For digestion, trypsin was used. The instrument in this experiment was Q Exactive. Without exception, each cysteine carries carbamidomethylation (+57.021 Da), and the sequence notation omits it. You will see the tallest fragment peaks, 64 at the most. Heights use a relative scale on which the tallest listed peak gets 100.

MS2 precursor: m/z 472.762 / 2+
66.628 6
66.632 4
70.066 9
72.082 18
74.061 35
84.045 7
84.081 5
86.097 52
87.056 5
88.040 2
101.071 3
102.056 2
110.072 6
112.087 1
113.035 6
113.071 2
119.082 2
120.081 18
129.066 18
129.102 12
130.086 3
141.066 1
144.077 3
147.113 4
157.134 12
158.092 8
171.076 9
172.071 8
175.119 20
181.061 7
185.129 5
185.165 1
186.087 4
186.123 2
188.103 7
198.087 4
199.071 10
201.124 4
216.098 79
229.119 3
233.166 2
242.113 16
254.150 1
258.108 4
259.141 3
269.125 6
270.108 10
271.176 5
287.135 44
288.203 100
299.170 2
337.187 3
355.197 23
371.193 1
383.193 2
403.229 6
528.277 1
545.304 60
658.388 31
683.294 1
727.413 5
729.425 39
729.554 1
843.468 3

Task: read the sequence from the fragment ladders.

Taking the precursor at m/z 472.762 with its charge of 2+, we get a neutral mass of 943.509 Da.

y ladder, read from the C-terminal end, beginning with water plus a proton (19.018):
y1 175.119: +156.101 = R
y2 288.203: +113.084 = L/I
y3 403.229: +115.026 = D
y5 545.304: +142.075 = perhaps A + A
y6 658.388: +113.084 = L/I
y7 729.425: +71.037 = A
y8 843.468: +114.043 = N
From the last y ion to the intact peptide (MH+): 101.05 = T

b series, read from the N-terminus, beginning at a proton (1.007):
b2 216.098: +215.091 = a gap that could be N + T, or Q + S
b3 287.135: +71.037 = A

That gives TNAL{142.075}DLR; these steps do not settle the rest. L is written for L/I.

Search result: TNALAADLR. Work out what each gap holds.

AA weighs 142.074, for the gap of 142.075.
The peptide's calculated mass is 943.509 Da.

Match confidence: near certain, 99%
Interpreted peaks:
ion	m/z
y1	175.119
y2	288.203
y3	403.229
y5	545.304
y6	658.388
y7	729.425
y8	843.468
b2	216.098
b3	287.135
y1-NH3	158.092
y2-NH3	271.176
y5-NH3	528.277
b2-H2O	198.087
b2-NH3	199.071
b3-H2O	269.125
b3-NH3	270.108
b4-NH3	383.193
a1	74.061
a2	188.103
a3	259.141
int(AL-CO)	157.134
int(AL)	185.129
int(NA)	186.087
int(DL-CO)	201.124
int(DL)	229.119
int(AAD)	258.108
int(NAL)	299.170
int(LAAD)	371.193
imm L/I	86.097
imm N	87.056
imm D	88.040
imm R-NH3	112.087